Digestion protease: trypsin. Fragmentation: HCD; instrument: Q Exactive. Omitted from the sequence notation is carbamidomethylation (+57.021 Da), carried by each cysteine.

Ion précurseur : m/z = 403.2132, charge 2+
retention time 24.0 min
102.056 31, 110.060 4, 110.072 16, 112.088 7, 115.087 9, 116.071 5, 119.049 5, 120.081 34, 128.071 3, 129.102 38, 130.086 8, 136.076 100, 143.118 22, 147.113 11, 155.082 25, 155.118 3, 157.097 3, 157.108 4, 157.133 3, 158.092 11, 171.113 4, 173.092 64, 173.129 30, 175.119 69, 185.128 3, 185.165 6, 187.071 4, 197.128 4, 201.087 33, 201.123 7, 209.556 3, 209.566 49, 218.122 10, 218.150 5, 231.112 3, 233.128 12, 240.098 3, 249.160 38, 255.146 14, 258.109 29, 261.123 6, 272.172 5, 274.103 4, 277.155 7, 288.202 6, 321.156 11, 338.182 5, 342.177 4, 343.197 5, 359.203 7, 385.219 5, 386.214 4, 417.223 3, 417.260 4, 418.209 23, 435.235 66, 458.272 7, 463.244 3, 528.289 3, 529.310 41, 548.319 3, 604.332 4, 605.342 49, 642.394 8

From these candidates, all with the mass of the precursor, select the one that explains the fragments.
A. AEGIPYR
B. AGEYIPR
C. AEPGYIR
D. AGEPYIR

Pick A, AEGIPYR. Matched b and y ions stand at 7 for A, 4 for B, 4 for C and 4 for D.

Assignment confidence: 0.98
Fragment ions:
m/z 102.06: Imm-E
m/z 112.09: Imm-R-NH3
m/z 136.08: Imm-Y
m/z 143.12: internal GI-CO
m/z 157.11: y_1-H2O
m/z 158.09: y_1-NH3
m/z 171.11: internal GI
m/z 173.09: a_2
m/z 175.12: y_1
m/z 187.07: internal EG
m/z 201.09: b_2
m/z 233.13: internal PY-CO
m/z 240.10: b_3-H2O
m/z 258.11: b_3
m/z 261.12: internal PY
m/z 321.16: y_2-NH3
m/z 338.18: y_2
m/z 417.22: y_3-H2O
m/z 418.21: y_3-NH3
m/z 435.24: y_3
m/z 548.32: y_4
m/z 605.34: y_5